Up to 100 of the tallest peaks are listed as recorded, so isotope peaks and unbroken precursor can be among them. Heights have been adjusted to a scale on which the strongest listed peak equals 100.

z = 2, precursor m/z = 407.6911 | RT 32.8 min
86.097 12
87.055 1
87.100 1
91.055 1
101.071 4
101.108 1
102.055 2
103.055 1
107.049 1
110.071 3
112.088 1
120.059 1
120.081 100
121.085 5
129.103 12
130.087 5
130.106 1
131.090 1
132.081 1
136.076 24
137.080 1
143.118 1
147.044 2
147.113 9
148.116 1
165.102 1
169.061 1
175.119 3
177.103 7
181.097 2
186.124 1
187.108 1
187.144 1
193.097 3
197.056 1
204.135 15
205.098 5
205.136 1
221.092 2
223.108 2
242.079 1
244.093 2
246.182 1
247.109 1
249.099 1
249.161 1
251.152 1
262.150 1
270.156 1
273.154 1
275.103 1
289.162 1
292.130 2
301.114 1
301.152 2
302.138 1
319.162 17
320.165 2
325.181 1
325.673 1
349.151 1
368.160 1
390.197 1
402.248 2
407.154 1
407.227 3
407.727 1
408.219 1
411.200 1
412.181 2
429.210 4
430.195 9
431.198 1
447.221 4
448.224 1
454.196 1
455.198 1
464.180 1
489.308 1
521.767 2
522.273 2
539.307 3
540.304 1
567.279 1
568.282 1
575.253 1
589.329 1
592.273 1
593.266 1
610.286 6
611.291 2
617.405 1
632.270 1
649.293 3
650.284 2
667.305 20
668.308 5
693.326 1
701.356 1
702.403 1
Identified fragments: 101.071 is imm(Q), 101.108 is imm(K), 120.081 is imm(F), 121.085 is imm(F) M+1, 129.103 is y1-H2O, 130.087 is y1-NH3, 130.106 is y1-H2O M+1, 131.090 is y1-NH3 M+1, 136.076 is imm(Y), 137.080 is imm(Y) M+1, 147.113 is y1, 148.116 is y1 M+1, 177.103 is a2, 186.124 is y2-H2O, 187.108 is y2-NH3, 193.097 is int GY-CO, 204.135 is y2, 205.098 is b2, 205.136 is y2 M+1, 221.092 is int GY, 244.093 is int QD, 292.130 is int YQ, 301.114 is int QDG, 301.152 is y3-H2O, 302.138 is y3-NH3, 319.162 is y3, 320.165 is y3 M+1, 349.151 is int GYQ, 368.160 is b3, 407.154 is int YQD, 429.210 is y4-H2O, 430.195 is y4-NH3, 431.198 is y4-NH3 M+1, 447.221 is y4, 448.224 is y4 M+1, 464.180 is int GYQD, 592.273 is y5-H2O, 610.286 is y5, 611.291 is y5 M+1, 649.293 is y6-H2O, 650.284 is y6-NH3, 667.305 is y6, 668.308 is y6 M+1
Peptide call: FGYQDGK
Chance of being right: 99%
Also possible: -
Molecular formula: C37H51N9O12 | Calculated monoisotopic mass: 813.3657 Da | Intensity explained: 79% | Bond coverage: 6 of 6 | Neutral mass: 813.368 Da

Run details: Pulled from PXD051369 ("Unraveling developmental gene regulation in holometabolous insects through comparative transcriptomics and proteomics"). Material from Bombyx mori was analysed. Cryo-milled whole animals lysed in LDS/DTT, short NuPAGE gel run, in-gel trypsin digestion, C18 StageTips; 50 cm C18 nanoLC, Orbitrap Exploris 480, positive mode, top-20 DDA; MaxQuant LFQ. Conditions of this sample: material: whole animal; time: pupa, day 3 post-pupation; stage: pupa. The peptides result from digestion with trypsin. Tandem mass spectra were obtained on Orbitrap Exploris 480 by means of HCD fragmentation.